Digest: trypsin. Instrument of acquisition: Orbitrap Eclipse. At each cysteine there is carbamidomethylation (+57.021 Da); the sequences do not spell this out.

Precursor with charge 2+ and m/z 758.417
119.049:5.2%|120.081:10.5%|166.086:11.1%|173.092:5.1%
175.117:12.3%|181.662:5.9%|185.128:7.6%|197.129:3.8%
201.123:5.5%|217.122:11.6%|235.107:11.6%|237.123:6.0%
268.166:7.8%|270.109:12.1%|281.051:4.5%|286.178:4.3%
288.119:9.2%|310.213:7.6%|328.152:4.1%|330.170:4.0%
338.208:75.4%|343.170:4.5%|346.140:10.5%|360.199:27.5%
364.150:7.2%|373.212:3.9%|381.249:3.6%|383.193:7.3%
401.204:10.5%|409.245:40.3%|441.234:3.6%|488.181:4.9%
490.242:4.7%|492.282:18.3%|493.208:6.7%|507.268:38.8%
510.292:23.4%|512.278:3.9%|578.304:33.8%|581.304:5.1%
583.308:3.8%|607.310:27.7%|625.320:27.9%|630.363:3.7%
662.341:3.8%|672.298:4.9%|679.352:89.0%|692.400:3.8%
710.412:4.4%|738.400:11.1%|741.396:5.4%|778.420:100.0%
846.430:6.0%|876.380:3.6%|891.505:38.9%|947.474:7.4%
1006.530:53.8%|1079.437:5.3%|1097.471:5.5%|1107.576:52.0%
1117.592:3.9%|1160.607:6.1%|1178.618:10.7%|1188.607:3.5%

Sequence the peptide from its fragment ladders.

Since the precursor at m/z 758.417 has charge 2+, its neutral mass is 1514.819 Da.

Here is the y series, read from the C-terminus and starting from water plus a proton (19.018):
y1 175.117: +156.099 = R
y3 360.199: +185.082 = perhaps A + N, or G + Q (order unknown)
y4 507.268: +147.069 = F
y5 578.304: +71.036 = A
y6 679.352: +101.048 = T
y7 778.420: +99.068 = V
y8 891.505: +113.085 = L/I
y9 1006.530: +115.025 = D
y10 1107.576: +101.046 = T
y11 1178.618: +71.042 = A
From the last y ion to the intact peptide (MH+): 337.21 = an open gap

For the b series, read from the N-terminus and start from a proton (1.007):
b(n) 338.208: +337.201 = an open gap
b(n) 409.245: +71.037 = A
b(n) 510.292: +101.047 = T
b(n) 625.320: +115.028 = D
b(n) 738.400: +113.080 = L/I

These steps get as far as (337.201 Da)ATDLVTAF(185.082 Da)R, leaving the gaps open. Read L as L or I.

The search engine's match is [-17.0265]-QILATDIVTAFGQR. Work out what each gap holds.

Gap 337.201 -> [-17.0265]-QIL (337.200)
Gap 185.082 -> GQ (185.080)
Whole peptide: calculated 1514.809 Da, measured 1514.819.

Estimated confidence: 0.90
Labelled peaks: {"y1+ +R": 175.117, "y3+ +GQ": 360.199, "y4+ +F": 507.268, "y5+ +A": 578.304, "y6+ +T": 679.352, "y7+ +V": 778.420, "y8+ +I": 891.505, "y9+ +D": 1006.530, "y10+ +T": 1107.576, "y11+ +A": 1178.618, "b3+ +[-17.0265]-QIL": 338.208, "b4+ +A": 409.245, "b5+ +T": 510.292, "b6+ +D": 625.320, "b7+ +I": 738.400, "y3-NH3+": 343.170, "y4-NH3+": 490.242, "y11-H2O+": 1160.607, "y11-NH3++": 581.304, "b5-H2O+": 492.282, "b6-H2O+": 607.310, "a2+": 197.129, "a3+": 310.213, "a4+": 381.249, "a7+": 710.412, "int AT": 173.092, "int LA": 185.128, "int VT": 201.123, "int LAT-H2O": 268.166, "int ATD-H2O": 270.109, "int LAT": 286.178, "int ATD": 288.119, "int LATD": 401.204, "imm. F": 120.081}